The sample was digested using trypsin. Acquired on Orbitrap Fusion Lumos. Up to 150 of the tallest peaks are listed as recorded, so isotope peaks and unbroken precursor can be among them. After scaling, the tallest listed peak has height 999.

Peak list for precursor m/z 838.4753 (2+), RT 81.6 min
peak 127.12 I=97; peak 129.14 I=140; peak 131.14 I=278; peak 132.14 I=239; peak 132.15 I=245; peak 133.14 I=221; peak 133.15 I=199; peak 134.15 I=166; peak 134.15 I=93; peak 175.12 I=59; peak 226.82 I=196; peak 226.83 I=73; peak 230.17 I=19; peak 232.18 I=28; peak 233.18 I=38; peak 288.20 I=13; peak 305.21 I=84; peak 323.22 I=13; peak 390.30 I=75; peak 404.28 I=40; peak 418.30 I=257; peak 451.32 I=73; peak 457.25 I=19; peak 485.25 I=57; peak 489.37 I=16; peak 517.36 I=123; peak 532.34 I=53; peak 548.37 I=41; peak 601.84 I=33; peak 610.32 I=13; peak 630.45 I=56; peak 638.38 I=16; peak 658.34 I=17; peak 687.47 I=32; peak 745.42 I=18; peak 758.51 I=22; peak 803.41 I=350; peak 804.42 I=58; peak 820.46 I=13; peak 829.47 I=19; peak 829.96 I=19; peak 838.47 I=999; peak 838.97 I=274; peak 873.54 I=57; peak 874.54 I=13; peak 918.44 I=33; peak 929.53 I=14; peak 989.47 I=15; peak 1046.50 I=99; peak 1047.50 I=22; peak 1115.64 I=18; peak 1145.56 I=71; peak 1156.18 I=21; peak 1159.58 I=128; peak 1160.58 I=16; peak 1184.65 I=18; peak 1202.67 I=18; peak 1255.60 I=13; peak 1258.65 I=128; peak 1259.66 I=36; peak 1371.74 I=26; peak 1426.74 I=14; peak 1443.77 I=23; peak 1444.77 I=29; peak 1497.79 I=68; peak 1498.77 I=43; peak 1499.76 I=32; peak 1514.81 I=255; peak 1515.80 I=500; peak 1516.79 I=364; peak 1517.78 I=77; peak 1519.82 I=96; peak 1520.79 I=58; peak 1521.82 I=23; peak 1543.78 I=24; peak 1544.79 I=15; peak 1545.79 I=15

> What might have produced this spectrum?
[TMTpro]-LVIGADGANSWLR
Reliability: 0.99

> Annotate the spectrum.
mz,ion
175.12,y1+
288.20,y2+
803.41,y7+
918.44,y8+
989.47,y9+
1046.50,y10+
1159.58,y11+
1258.65,y12+
418.30,b1+
517.36,b2+
630.45,b3+
687.47,b4+
758.51,b5+
873.54,b6+
1115.64,b9+
1202.67,b10+
457.25,y3-NH3+
658.34,y5-NH3+
1184.65,b10-H2O+
390.30,a1+
489.37,a2+
829.47,precursor-H2O++
838.47,precursor++
305.21,tag ion
127.12,reporter
129.14,reporter
131.14,reporter
132.14,reporter
132.15,reporter
133.14,reporter
133.15,reporter
134.15,reporter
134.15,reporter
804.42,y7+ M+1
829.96,precursor-H2O++ M+1
874.54,b6+ M+1
1160.58,y11+ M+1
1259.66,y12+ M+1

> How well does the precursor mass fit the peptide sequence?
The calculated m/z is 838.4762, so the error is -1.0 ppm.

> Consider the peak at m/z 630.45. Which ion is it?
m/z 630.45 corresponds to b3+, i.e. the first 3 residues (LVI), charge 1+.